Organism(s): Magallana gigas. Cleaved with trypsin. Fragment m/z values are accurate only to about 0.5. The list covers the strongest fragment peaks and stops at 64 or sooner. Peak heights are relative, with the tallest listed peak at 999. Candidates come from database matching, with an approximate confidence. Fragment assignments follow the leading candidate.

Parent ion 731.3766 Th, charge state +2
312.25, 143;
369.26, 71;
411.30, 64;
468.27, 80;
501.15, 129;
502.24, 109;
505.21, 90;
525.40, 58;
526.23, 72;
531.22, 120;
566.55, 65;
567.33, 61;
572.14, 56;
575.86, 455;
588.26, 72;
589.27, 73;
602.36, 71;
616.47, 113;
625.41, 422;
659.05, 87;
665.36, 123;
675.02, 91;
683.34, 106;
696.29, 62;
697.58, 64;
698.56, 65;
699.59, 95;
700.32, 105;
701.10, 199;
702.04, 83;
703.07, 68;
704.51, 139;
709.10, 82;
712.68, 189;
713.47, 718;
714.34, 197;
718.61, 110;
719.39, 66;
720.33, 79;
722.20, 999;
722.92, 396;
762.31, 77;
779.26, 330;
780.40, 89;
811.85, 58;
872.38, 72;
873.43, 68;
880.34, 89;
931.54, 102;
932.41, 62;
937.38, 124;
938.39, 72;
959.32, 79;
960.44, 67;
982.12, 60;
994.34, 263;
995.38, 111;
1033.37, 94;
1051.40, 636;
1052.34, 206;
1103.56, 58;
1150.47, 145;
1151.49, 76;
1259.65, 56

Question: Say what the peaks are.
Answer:
505.21  y5
779.26  y8
880.34  y9
937.38  y10
994.34  y11
1051.40  y12
526.23  y12^2
1150.47  y13
575.86  y13^2
625.41  y14^2
675.02  y15^2
312.25  b3
411.30  b4
468.27  b5
525.40  b6
683.34  b8
762.31  y8-NH3
1033.37  y12-H2O
1259.65  a15
665.36  b8-H2O or y6
780.40  y8 13C
938.39  y10 13C
995.38  y11 13C
1052.34  y12 13C
1151.49  y13 13C

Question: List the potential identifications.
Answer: LVVVGGGTGGC[Carbamidomethyl]STAAR (confident, 99%)

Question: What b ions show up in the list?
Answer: b3, b4, b5, b6 and b8.